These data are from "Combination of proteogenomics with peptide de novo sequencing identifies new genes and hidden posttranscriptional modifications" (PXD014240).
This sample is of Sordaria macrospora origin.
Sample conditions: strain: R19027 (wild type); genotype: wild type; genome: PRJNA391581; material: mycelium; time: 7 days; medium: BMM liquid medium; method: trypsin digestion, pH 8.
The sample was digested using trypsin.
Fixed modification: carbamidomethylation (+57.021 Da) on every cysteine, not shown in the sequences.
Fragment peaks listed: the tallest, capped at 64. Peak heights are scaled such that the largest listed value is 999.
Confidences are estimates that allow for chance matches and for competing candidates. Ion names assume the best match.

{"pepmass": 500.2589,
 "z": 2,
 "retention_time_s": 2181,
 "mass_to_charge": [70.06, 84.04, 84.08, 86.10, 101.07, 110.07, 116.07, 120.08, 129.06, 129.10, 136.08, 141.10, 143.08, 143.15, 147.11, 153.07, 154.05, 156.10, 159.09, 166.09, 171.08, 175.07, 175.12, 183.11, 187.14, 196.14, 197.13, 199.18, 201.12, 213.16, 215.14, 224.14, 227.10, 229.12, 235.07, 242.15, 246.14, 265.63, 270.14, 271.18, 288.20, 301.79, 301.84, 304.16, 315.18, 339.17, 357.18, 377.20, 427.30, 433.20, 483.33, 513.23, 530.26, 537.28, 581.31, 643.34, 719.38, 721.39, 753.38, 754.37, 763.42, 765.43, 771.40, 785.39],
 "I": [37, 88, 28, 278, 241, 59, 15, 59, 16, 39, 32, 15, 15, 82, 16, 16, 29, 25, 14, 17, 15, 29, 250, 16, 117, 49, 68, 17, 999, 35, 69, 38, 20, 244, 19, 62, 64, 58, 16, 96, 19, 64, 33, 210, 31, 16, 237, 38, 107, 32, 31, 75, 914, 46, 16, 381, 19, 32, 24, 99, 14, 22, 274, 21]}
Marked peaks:
175.12: y1
304.16: y2
433.20: y3
530.26: y4
265.63: y4 2+
643.34: y5
771.40: y6
229.12: b2
357.18: b3
513.23: y4-NH3
754.37: y6-NH3
377.20: y6-H2O 2+
339.17: b3-H2O
201.12: a2
227.10: int(PE)
242.15: int(IQ)
70.06: P immonium
84.04: E-H2O immonium
86.10: L/I immonium
101.07: Q immonium
Candidate: DIQLPEER (secure, 99%)
PTMs: none | Molecular formula: C42H70N12O16 | Calculated mass: 998.5033 Da | Mass error: -0.0 ppm | Bonds covered: 6 of 7 | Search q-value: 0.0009 | Source protein: Uncharacterized protein (SMACR_05371, A0A8S8ZJC0) | Protein positions: 403-410 | Termini: one end was not made by the enzyme | Order not fixed by the main ion series: D1-I2